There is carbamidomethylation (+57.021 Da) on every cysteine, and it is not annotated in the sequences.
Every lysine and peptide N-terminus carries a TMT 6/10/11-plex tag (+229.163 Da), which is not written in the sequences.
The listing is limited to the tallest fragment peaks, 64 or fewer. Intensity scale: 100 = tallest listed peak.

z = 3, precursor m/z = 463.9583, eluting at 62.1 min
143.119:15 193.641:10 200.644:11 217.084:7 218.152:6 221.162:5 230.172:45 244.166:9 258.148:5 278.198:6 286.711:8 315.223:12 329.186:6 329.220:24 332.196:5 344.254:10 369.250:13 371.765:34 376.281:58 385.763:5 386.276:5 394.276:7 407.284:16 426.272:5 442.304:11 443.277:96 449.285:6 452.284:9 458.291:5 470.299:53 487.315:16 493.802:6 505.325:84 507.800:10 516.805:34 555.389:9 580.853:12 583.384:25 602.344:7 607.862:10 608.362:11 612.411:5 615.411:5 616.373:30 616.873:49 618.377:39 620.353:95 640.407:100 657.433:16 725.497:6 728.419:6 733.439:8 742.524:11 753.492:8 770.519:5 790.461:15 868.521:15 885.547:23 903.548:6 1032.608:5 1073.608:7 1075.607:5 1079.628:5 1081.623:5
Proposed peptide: RTLGIDEK (high, 99%)
Mods: only the fixed ones; Formula: C55[13C]8H110N14[15N]2O18; Matched intensity: 62%; Observed mass: 1388.853 Da
Fragment assignments:
143.119 15 n/a
193.641 10 b_1^2
200.644 11 n/a
217.084 7 n/a
218.152 6 n/a
221.162 5 n/a
230.172 45 whole tag
244.166 9 b_2^2
258.148 5 n/a
278.198 6 n/a
286.711 8 n/a
315.223 12 n/a
329.186 6 n/a
329.220 24 b_4^2
332.196 5 n/a
344.254 10 n/a
369.250 13 n/a
371.765 34 n/a
376.281 58 y_1
385.763 5 b_5^2
386.276 5 b_1
394.276 7 n/a
407.284 16 n/a
426.272 5 n/a
442.304 11 n/a
443.277 96 b_6^2
449.285 6 n/a
452.284 9 n/a
458.291 5 n/a
470.299 53 b_2-17
487.315 16 y_2-18
493.802 6 n/a
505.325 84 y_2
507.800 10 b_7^2
516.805 34 n/a
555.389 9 n/a
580.853 12 n/a
583.384 25 b_3-17
602.344 7 y_3-18
607.862 10 n/a
608.362 11 n/a
612.411 5 n/a
615.411 5 n/a
616.373 30 n/a
616.873 49 n/a
618.377 39 n/a
620.353 95 y_3
640.407 100 b_4-17
657.433 16 b_4
725.497 6 n/a
728.419 6 n/a
733.439 8 y_4
742.524 11 a_5
753.492 8 b_5-17
770.519 5 b_5
790.461 15 y_5
868.521 15 b_6-17
885.547 23 b_6
903.548 6 y_6
1032.608 5 n/a
1073.608 7 n/a
1075.607 5 n/a
1079.628 5 n/a
1081.623 5 n/a

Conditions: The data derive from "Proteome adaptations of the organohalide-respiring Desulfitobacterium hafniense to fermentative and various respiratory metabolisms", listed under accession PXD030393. Sample organism: Desulfitobacterium hafniense DCB-2. Sample details: strain: DCB-2; material: cells; extract: OFF-Gel peptide fraction; fraction: 07. Proteins were proteolysed with trypsin. Which instrument and fragmentation? Orbitrap Fusion Lumos and HCD.